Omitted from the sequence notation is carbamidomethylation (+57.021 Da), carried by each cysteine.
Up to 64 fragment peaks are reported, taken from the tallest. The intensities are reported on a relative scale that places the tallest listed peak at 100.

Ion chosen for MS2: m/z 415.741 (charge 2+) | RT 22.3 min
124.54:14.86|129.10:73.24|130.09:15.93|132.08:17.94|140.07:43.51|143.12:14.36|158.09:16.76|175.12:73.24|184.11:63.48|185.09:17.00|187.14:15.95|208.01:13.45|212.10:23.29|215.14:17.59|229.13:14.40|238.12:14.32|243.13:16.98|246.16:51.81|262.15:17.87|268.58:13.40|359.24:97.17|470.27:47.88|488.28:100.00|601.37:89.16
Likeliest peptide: QTLELAR
Conf.: leaning, 80%
Other candidates: QTLEIAR (doubtful, 15%)
I/L variants: identical fragment masses.
Measured neutral mass: 829.467 Da
Matched peaks, taking the likeliest candidate: 175.12 (y1+) | 246.16 (y2+) | 359.24 (y3+) | 488.28 (y4+) | 601.37 (y5+) | 158.09 (y1-NH3+) | 229.13 (y2-NH3+) | 470.27 (y4-H2O+) | 212.10 (b2-H2O+) | 187.14 (TL-CO internal) | 215.14 (TL internal) | 243.13 (LE internal)

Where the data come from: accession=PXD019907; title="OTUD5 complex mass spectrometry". The sample analysed here came from Homo sapiens. The sample: strain: Hep3B; material: nuclear extract; genotype: stable Flag-OTUD5 overexpression; treatment: bait: Flag-OTUD5; medium: DMEM with 10% FBS; extract: anti-Flag M2 immunoprecipitation. Digestion enzyme: trypsin. Instrument and fragmentation method: Q Exactive HF, HCD.